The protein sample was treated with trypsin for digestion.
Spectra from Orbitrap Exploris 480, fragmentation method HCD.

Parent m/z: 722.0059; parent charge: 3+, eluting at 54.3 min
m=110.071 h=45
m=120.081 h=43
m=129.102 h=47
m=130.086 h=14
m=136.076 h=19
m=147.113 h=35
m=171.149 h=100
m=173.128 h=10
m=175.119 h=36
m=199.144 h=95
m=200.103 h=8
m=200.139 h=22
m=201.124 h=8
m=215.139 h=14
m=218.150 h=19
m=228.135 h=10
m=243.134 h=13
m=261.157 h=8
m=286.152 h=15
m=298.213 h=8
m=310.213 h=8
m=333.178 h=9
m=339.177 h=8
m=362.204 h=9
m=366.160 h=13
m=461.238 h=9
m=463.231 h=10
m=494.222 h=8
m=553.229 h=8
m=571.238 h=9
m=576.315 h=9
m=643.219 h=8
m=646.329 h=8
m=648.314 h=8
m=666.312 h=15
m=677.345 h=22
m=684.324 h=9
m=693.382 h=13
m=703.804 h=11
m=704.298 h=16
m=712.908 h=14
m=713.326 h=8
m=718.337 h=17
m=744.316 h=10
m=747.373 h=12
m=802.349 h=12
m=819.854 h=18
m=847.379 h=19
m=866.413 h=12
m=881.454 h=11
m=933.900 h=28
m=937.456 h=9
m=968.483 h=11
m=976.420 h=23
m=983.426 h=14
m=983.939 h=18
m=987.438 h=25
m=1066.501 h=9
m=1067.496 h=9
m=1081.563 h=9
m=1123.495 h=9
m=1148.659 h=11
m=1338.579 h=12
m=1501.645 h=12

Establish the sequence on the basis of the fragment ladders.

With m/z 722.0059 and charge 3+, the precursor has a neutral mass of 2162.996 Da.

The y-ion series, read from the C-terminus, with a start of 19.018 (water plus a proton):
y1 147.113: +128.095 = K
y2 218.150: +71.037 = A
y3 333.178: +115.028 = D
y4 461.238: +128.060 = Q
y6 718.337: +257.099 = a gap (could be A + W, or C(+57.02) + P, or E + Q, in either order)
y7 847.379: +129.042 = E
y8 976.420: +129.041 = E
y9 1123.495: +147.075 = F
y11 1338.579: +215.084 = a gap (could be N + T, or Q + S, in either order)
y12 1501.645: +163.066 = Y
Final y -> MH+: 662.36 = a stretch of undetermined residues

Reading from the N-terminal end, the b series starts at a proton (1.007):
b2 199.144: +198.137 = possibly V + V
b3 298.213: +99.069 = V

The complement of y 1501.645 lies 365.15 from b 298.213: a stretch of undetermined residues

Together the steps give [gap 198.137]V[gap 365.15]Y[gap 215.084]FEE[gap 257.099]QDAK, with each open stretch written as its mass.

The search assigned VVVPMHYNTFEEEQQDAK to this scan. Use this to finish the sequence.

VV weighs 198.137, for the gap of 198.137.
PMH weighs 365.152, for the gap of 365.15.
NT weighs 215.091, for the gap of 215.084.
EQ weighs 257.101, for the gap of 257.099.
Calculated mass 2162.994 Da; observed 2162.996 Da.

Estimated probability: 0.99
Assigned peaks: y1 +K = 147.113 | y2 +A = 218.150 | y3 +D = 333.178 | y4 +Q = 461.238 | y6 +EQ = 718.337 | y7 +E = 847.379 | y8 +E = 976.420 | y9 +F = 1123.495 | y11 +NT = 1338.579 | y12 +Y = 1501.645 | y13^2+ +H = 819.854 | y15^2+ +PM = 933.900 | y16^2+ +V = 983.426 | b2 +VV = 199.144 | b3 +V = 298.213 | y1-H2O = 129.102 | y1-NH3 = 130.086 | y2-H2O = 200.139 | y2-NH3 = 201.124 | a2 = 171.149 | internal PMH = 366.160 | internal PMHYNT = 744.316 | H immonium = 110.071 | F immonium = 120.081 | Y immonium = 136.076